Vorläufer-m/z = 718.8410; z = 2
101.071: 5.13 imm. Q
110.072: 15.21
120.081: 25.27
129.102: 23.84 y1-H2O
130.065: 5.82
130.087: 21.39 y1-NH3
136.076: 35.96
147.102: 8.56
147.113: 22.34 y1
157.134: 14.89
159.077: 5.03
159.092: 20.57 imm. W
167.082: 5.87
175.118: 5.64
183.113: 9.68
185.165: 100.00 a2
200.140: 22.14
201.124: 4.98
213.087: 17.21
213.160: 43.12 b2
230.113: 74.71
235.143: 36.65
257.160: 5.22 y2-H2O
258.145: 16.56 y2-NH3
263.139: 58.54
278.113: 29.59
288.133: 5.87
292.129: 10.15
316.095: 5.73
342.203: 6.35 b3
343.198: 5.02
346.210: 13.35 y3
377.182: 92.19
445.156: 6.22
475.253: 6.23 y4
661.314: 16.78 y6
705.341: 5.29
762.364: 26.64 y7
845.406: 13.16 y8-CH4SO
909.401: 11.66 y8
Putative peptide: LVEWM(ox)TGEEAQK
Conf.: very strong, 99%
Modifications: oxidation on M5
Error: +1.5 ppm
Bond coverage: 8 of 11

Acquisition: Enzyme: trypsin. Which instrument and fragmentation? Q Exactive and HCD.